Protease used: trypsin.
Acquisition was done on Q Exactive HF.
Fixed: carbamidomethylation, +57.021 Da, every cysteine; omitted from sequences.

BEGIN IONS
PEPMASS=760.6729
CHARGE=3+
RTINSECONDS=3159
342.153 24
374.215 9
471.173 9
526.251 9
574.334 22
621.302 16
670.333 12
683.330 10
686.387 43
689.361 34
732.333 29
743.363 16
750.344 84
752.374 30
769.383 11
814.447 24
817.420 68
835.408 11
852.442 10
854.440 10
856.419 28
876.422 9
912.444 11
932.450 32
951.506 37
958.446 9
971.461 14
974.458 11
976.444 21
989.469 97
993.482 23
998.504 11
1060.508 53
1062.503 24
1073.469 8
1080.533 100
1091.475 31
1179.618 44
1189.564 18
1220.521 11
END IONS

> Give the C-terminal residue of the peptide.
Residue: arginine (R).

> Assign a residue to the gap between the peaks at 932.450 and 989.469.
The gap is 57.019, which matches glycine (G), residue mass 57.021.

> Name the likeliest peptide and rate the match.
HSPLGEEPEDEAGDGADTVAQR
P(correct): 99%

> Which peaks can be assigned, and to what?
374.215 = y_3, 574.334 = y_5, 689.361 = y_6, 817.420 = y_8, 932.450 = y_9, 989.469 = y_10, 1060.508 = y_11, 1189.564 = y_12, 621.302 = b_6, 750.344 = b_7, 976.444 = b_9, 1091.475 = b_10, 1220.521 = b_11, 971.461 = y_10-H2O, 732.333 = b_7-H2O, 1073.469 = b_10-H2O, 471.173 = internal EPED, 526.251 = internal PLGEE

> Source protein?
tRNA (Uracil-5-)-methyltransferase (BN1205_001350, B6KHN4, Toxoplasma gondii), residues 209 to 230.

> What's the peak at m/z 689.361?
Assignment for m/z 689.361: y_6, i.e. the last 6 residues (DTVAQR), charge 1+.